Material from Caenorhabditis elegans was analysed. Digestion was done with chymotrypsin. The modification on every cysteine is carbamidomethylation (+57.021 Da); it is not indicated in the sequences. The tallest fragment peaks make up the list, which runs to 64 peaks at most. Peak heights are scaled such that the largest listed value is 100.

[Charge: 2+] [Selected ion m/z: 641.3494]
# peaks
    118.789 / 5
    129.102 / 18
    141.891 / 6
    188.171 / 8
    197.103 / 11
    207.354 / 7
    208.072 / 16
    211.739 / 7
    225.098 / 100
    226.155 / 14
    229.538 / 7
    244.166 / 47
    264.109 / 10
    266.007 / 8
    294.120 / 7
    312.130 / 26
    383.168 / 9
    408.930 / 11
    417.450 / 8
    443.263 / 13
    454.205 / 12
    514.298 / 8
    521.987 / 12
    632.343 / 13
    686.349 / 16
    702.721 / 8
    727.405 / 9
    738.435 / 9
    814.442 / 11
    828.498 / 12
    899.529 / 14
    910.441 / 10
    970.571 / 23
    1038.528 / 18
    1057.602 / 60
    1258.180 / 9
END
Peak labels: 244.17 -> y2, 828.50 -> y8, 899.53 -> y9, 970.57 -> y10, 1057.60 -> y11, 225.10 -> b2, 312.13 -> b3, 383.17 -> b4, 454.21 -> b5, 910.44 -> b10, 1038.53 -> b11, 129.10 -> y1-18, 226.16 -> y2-18, 294.12 -> b3-18, 197.10 -> a2, 632.34 -> precursor-18^2+, 443.26 -> internal-KDAK
Peptide call: SHSAAAAKDAKPK
Est. probability: 99%
Theoretical neutral mass: 1280.6837 Da; Cleavages seen: 6 of 12; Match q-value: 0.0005; Protein match: Very long-chain specific acyl-CoA dehydrogenase, mitochondrial (acdh-12, Q19057); Residues: 20-32; Species: Caenorhabditis elegans; Precursor neutral mass: 1280.684 Da; Cleavage: one end was not made by the enzyme